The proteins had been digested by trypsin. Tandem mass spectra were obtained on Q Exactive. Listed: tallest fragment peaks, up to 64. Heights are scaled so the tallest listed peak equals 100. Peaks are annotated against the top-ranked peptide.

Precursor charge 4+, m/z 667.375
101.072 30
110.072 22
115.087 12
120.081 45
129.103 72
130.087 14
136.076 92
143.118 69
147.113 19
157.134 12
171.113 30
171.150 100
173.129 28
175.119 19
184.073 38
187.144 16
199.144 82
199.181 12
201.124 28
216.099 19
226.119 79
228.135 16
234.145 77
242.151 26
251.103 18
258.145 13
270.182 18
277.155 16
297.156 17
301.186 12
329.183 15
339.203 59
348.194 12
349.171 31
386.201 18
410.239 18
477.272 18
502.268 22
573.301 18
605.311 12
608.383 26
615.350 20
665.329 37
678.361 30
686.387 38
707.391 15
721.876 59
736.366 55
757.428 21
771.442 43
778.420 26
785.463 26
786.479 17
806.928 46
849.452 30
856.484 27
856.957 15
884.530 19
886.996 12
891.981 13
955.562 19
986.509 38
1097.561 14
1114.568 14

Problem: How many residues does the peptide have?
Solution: Its length is 26 residues.

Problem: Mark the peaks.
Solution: 147.113 = y_1 +K, 234.145 = y_2 +S, 349.171 = y_3 +D, 477.272 = y_4 +K, 665.329 = y_6 +GM, 736.366 = y_7 +A, 849.452 = y_8 +L, 986.509 = y_9 +H, 1114.568 = y_10 +Q, 678.361 = y_13++ +GAI, 721.876 = y_14++ +S, 778.420 = y_15++ +I, 806.928 = y_16++ +G, 891.981 = y_18++ +AV, 199.144 = b_2 +VV, 270.182 = b_3 +A, 608.383 = b_6 +PQL, 771.442 = b_7 +Y, 884.530 = b_8 +L, 955.562 = b_9 +A, 129.103 = y_1-H2O, 130.087 = y_1-NH3, 171.150 = a_2, 143.118 = VA-CO internal, 171.113 = VA internal, 173.129 = IS-CO internal, 201.124 = IS internal, 216.099 = SGA internal, 226.119 = PQ internal, 228.135 = AVG internal, 242.151 = QL internal, 258.145 = GIS internal, 277.155 = LY internal, 297.156 = APQ internal, 329.183 = ISGA internal, 339.203 = PQL internal, 348.194 = YLA internal, 410.239 = APQL internal, 502.268 = PQLY internal, 615.350 = PQLYL internal, 686.387 = PQLYLA internal, 101.072 = imm(Q), 110.072 = imm(H), 136.076 = imm(Y)

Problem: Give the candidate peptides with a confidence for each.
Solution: VVAPQLYLAVGISGAIQHLAGMKDSK
Confidence: 99%
Could also be: none

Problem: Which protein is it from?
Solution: Probable electron transfer flavoprotein subunit alpha (NCU08004, Q7RVY2), residues 284 to 309.